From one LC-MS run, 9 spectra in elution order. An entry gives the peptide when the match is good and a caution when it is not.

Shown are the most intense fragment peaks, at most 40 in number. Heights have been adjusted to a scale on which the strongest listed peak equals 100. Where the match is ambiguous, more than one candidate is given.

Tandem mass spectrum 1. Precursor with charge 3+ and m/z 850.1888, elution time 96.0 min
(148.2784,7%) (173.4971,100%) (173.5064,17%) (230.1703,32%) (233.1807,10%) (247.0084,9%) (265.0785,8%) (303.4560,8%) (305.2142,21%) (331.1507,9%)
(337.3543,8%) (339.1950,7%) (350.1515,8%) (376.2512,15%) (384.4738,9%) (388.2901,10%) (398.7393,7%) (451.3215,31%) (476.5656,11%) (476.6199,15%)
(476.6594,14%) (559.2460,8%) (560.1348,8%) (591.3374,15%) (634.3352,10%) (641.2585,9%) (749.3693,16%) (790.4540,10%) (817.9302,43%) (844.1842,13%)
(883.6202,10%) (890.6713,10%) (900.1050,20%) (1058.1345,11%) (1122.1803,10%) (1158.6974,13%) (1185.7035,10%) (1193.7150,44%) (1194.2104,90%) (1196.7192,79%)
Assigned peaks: {"451.3215": "y1", "883.6202": "y2", "900.1050": "y7^2", "376.2512": "b1", "634.3352": "b3", "749.3693": "b4", "591.3374": "b5^2", "844.1842": "precursor-NH3^3", "305.2142": "cleaved tag"}
Peptide call: [+304.2071]-AEEDK[+304.2071]LEQIK[+304.2071]K[+304.2071] at M+1 99%

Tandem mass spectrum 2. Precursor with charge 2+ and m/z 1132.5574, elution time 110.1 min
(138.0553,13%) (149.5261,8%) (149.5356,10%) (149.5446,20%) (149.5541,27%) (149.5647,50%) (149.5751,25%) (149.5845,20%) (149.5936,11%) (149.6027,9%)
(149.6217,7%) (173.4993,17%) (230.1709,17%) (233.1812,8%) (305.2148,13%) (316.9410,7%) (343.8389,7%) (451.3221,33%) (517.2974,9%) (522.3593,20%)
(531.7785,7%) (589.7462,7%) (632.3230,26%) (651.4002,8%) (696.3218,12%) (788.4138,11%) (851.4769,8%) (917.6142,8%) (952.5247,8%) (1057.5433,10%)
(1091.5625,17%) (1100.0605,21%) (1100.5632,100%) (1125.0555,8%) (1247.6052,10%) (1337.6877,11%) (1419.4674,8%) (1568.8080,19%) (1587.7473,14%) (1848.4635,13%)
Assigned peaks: {"451.3221": "y1", "522.3593": "y2", "651.4002": "y3", "851.4769": "y5", "952.5247": "y6", "696.3218": "b3", "517.2974": "b2-CH4SO", "632.3230": "b3-CH4SO", "788.4138": "b5-CH4SO", "1100.0605": "precursor-CH4SO^2", "305.2148": "cleaved tag", "1100.5632": "precursor-CH4SO^2 M+1"}
Peptide call: [+304.2071]-M[+15.9949]EDGVGC[+57.0215]LETAEEAK[+304.2071] at M+1 90%

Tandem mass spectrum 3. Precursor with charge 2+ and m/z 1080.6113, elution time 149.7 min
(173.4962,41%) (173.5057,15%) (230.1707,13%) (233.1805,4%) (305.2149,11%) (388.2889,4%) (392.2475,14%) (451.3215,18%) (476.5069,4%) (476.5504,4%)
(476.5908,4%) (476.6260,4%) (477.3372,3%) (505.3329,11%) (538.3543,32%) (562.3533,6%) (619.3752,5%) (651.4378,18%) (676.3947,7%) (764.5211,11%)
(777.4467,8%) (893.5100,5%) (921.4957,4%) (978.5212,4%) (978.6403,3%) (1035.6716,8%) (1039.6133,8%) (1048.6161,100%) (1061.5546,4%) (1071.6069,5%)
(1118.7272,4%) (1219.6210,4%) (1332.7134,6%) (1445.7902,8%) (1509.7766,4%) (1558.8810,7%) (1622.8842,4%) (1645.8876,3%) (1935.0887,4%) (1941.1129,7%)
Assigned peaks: {"451.3215": "y1", "538.3543": "y2", "651.4378": "y3", "764.5211": "y4", "1035.6716": "y7", "392.2475": "b1", "505.3329": "b2", "562.3533": "b3", "619.3752": "b4", "676.3947": "b5", "777.4467": "b6", "921.4957": "b8", "978.5212": "b9", "1509.7766": "b14", "1622.8842": "b15", "1061.5546": "b10-CH4SO", "1219.6210": "b12-CH4SO", "1332.7134": "b13-CH4SO", "1445.7902": "b14-CH4SO", "1558.8810": "b15-CH4SO", "477.3372": "a2", "1048.6161": "precursor-CH4SO^2", "1071.6069": "precursor-H2O^2", "305.2149": "cleaved tag"}
Peptide call: [+304.2071]-SLGGGTGSGM[+15.9949]GTLLISK[+304.2071] 99%

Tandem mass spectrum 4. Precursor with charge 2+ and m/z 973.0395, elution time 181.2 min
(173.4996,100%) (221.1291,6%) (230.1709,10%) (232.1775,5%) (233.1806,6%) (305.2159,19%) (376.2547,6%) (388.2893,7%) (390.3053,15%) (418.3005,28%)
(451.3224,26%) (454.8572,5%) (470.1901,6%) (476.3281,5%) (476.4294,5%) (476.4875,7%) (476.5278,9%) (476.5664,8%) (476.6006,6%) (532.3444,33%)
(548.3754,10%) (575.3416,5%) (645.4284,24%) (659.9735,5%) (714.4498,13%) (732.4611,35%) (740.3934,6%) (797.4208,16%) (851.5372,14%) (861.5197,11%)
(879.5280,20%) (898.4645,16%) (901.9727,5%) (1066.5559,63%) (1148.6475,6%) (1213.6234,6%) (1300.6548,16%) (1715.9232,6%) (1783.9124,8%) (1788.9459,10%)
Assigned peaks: {"451.3224": "y1", "740.3934": "y3", "797.4208": "y4", "898.4645": "y5", "1066.5559": "y7", "1213.6234": "y8", "1300.6548": "y9", "418.3005": "b1", "532.3444": "b2", "645.4284": "b3", "732.4611": "b4", "879.5280": "b5", "714.4498": "b4-H2O", "861.5197": "b5-H2O", "390.3053": "a1", "851.5372": "a5", "305.2159": "cleaved tag"}
Peptide call: [+304.2071]-LNISFPATGC[+57.0215]Q[+0.9840]K[+304.2071] 99%

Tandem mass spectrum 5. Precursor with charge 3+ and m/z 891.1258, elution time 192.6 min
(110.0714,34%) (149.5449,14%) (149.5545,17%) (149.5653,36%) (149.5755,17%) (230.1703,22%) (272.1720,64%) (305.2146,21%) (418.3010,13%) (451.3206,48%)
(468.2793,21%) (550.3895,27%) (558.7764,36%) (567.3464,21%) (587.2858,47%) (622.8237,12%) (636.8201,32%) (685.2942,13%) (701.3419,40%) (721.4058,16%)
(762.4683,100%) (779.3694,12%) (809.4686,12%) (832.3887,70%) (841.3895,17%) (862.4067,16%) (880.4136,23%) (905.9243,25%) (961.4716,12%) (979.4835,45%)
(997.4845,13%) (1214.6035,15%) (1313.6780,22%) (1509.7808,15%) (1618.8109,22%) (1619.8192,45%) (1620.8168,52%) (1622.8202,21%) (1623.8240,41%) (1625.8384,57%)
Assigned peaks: {"451.3206": "y1", "550.3895": "y2", "762.4683": "y4", "779.3694": "b4", "880.4136": "b5", "979.4835": "b6", "558.7764": "b7^2", "587.2858": "b8^2", "636.8201": "b9^2", "701.3419": "b10^2", "832.3887": "b12^2", "905.9243": "b13^2", "862.4067": "b5-H2O", "961.4716": "b6-H2O", "110.0714": "immonium H", "305.2146": "cleaved tag"}
Peptide call: [+304.2071]-C[+57.0215]ANETVHGVEFDFVPDVK[+304.2071] 99%

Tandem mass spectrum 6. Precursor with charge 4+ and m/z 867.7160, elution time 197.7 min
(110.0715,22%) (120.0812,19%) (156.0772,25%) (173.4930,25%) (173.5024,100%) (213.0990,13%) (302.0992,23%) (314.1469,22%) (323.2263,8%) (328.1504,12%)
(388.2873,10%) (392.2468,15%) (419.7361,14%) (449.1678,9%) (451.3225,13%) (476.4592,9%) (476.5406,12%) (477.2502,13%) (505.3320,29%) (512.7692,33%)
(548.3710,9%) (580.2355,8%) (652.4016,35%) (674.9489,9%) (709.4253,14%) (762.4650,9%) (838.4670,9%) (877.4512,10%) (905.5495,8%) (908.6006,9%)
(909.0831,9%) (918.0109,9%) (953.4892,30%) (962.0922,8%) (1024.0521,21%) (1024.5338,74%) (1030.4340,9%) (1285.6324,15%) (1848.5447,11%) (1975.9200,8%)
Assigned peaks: {"156.0772": "y1", "213.0990": "y2", "314.1469": "y3", "1285.6324": "y13", "1024.0521": "y17^2", "392.2468": "b1", "505.3320": "b2", "652.4016": "b3", "709.4253": "b4", "838.4670": "b5", "953.4892": "b6", "1024.5338": "b7", "302.0992": "internal GED", "449.1678": "internal FGED", "762.4650": "internal SIEK[+304.2071]", "110.0715": "immonium H", "120.0812": "immonium F"}
Peptide call: [+304.2071]-SIFGEDALANVSIEK[+304.2071]PVHQGPDAAVTGH 90%

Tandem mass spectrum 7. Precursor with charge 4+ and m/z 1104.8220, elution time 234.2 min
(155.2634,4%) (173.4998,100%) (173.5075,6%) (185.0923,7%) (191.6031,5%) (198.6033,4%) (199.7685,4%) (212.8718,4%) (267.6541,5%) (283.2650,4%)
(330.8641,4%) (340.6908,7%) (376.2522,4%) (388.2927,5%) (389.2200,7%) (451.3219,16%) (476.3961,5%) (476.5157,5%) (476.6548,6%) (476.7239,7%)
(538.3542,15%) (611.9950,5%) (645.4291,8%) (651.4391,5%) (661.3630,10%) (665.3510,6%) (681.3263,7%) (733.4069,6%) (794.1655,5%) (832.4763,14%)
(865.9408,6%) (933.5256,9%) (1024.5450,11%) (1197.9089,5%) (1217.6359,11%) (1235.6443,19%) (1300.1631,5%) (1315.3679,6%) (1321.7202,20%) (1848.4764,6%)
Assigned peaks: {"451.3219": "y1", "538.3542": "y2", "651.4391": "y3", "1024.5450": "y6", "1321.7202": "y9", "661.3630": "y9^2", "376.2522": "b1", "733.4069": "b4", "832.4763": "b5", "933.5256": "b6", "1235.6443": "b9", "1217.6359": "b9-H2O", "389.2200": "internal PPPP"}
Peptide call: [+304.2071]-ALDEVTSSQPPPPPPPPPPTQEAQETTPSLDEELSK[+304.2071] at M+1 85%; other 15%

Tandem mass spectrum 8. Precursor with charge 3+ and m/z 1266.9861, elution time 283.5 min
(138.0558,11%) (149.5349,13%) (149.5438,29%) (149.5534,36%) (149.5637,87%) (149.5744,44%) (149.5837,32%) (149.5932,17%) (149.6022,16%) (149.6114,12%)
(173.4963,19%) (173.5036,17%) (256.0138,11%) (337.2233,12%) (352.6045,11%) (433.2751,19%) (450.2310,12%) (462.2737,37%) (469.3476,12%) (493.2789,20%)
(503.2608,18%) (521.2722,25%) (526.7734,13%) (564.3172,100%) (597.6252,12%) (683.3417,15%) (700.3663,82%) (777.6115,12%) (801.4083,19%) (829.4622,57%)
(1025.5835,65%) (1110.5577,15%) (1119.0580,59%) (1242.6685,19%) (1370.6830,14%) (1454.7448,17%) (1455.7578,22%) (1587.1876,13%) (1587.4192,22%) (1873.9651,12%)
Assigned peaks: {"700.3663": "y6", "801.4083": "y7", "1242.6685": "y12", "1454.7448": "y14", "1119.0580": "y22^2", "433.2751": "b2", "564.3172": "b3", "829.4622": "b6", "1025.5835": "b8", "683.3417": "y6-NH3", "462.2737": "internal PPAPV", "521.2722": "internal PPGPAT", "1455.7578": "y14 M+1"}
Peptide call: [+304.2071]-GAMPPAPVPP[+15.9949]GTPAPPGPATMMPDGTLGLTPPTTER at M+1 65%; [+304.2071]-GAMPPAPVPPGTPAPPGPATMM[+15.9949]PDGTLGLTPPTTER at M+1 5%; [+304.2071]-GAMPPAPVPPGTPAPPGPATM[+15.9949]MPDGTLGLTPPTTER at M+1 5%; other 25%
The peaks do not settle the modification site.

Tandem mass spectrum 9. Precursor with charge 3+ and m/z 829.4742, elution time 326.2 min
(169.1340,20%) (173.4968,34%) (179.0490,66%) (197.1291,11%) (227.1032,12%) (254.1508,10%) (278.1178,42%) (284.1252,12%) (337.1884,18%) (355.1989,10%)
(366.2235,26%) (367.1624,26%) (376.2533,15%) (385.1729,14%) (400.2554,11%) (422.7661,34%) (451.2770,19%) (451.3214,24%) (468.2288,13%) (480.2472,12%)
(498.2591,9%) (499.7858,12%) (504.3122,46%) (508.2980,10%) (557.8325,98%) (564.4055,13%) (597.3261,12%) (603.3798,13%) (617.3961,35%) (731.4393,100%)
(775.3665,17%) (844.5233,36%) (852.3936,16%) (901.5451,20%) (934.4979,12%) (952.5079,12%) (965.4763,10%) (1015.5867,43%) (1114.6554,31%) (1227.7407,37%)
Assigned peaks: {"451.3214": "y1", "564.4055": "y2", "603.3798": "b3", "952.5079": "b6", "934.4979": "b6-H2O"}
Peptide call: [+304.2071]-VQAFDSLLANPVAEYLK[+304.2071] 60%; other 40%

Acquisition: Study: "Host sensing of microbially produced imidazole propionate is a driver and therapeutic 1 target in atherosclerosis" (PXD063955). Organism: Mus musculus. The digesting enzyme was trypsin. Note that the data were acquired on Orbitrap Fusion with HCD fragmentation.